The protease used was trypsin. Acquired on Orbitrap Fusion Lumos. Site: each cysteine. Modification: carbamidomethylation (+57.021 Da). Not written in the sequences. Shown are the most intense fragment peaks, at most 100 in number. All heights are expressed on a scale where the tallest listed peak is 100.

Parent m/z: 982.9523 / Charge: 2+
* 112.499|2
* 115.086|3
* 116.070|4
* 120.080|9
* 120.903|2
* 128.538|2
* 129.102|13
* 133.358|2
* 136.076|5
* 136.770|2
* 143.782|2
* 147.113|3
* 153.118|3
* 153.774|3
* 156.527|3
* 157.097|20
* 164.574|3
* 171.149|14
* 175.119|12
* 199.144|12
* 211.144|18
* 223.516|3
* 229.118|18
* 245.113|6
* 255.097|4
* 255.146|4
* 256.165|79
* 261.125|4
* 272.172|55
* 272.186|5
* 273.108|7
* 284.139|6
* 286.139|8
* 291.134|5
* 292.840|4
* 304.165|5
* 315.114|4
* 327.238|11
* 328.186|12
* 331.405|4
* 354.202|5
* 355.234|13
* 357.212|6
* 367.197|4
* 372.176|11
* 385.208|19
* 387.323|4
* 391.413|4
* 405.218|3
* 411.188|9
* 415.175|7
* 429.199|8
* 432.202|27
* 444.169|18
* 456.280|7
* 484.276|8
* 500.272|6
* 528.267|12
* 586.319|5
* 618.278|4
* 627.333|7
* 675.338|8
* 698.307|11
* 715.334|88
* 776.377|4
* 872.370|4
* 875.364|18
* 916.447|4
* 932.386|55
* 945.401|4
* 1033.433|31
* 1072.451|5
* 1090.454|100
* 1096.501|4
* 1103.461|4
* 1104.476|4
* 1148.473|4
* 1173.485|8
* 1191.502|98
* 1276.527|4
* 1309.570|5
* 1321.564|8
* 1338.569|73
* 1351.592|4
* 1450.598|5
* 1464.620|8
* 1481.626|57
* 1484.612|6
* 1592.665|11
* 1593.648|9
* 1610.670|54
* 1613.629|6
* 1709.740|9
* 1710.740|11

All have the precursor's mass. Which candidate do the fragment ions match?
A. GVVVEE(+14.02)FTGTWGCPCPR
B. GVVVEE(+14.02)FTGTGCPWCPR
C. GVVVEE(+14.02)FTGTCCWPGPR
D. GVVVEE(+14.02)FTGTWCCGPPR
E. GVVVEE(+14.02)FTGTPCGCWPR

B, namely GVVVEE(+14.02)FTGTGCPWCPR. Ion types: b and y; matched: 16 for A, 19 for B, 15 for C, 15 for D and 16 for E.

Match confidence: 0.90
Annotation: y9 (1090.454), y10 (1191.502), y5 (715.334), b3 (256.165), y11 (1338.569), y12 (1481.626), y2 (272.172), y7 (932.386), y13 (1610.670), y8 (1033.433), y3 (432.202), b2 (157.097), y6 (875.364), CPW internal (444.169), VE internal (229.118), VV-CO internal (171.149), b4 (355.234), a2 (129.102), VV internal (199.144), VVE internal (328.186), y1 (175.119), y14 isotope (1710.740), a4 (327.238), VEE(+14.02) internal (372.176), y13-H2O (1592.665), y5-NH3 (698.307), y14 (1709.740), imm. F (120.080), y13-NH3 (1593.648), b5 (484.276), y10-H2O (1173.485), a5 (456.280), b6 (627.333), y3-NH3 (415.175), EE(+14.02) internal (273.108), EE(+14.02)-CO internal (245.113), PW internal (284.139), E(+14.02)F internal (291.134), y9-H2O (1072.451), EE(+14.02)-H2O internal (255.097), y4 (618.278), GCP internal (315.114), y2-NH3 (255.146)